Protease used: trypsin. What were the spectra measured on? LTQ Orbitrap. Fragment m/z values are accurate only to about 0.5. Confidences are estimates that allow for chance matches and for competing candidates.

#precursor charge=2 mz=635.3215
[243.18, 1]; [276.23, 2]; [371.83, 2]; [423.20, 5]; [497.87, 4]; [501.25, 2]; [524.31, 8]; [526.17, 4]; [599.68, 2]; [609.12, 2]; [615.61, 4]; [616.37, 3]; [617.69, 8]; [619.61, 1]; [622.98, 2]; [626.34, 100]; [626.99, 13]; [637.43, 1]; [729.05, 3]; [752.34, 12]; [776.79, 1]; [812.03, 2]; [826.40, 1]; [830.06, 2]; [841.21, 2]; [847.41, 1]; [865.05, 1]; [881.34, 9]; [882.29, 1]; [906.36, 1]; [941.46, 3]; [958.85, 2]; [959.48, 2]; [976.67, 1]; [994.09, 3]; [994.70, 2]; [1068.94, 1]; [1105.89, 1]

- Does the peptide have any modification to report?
  None.

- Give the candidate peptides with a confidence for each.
  QFLEDLTFEK
Confidence in the match: confident, 99%

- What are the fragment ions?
  * 423.20 = y3
* 497.87 = y8^2
* 524.31 = y4
* 626.34 = precursor-H2O^2
* 752.34 = y6
* 881.34 = y7
* 882.29 = y7 13C

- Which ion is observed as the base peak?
  Assignment for m/z 626.34: precursor-H2O^2, i.e. the whole peptide after loss of water.

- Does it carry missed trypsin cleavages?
  It has none.

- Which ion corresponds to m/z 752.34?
  Peak m/z 752.34 -> y6: the last 6 residues (DLTFEK), charge 1+.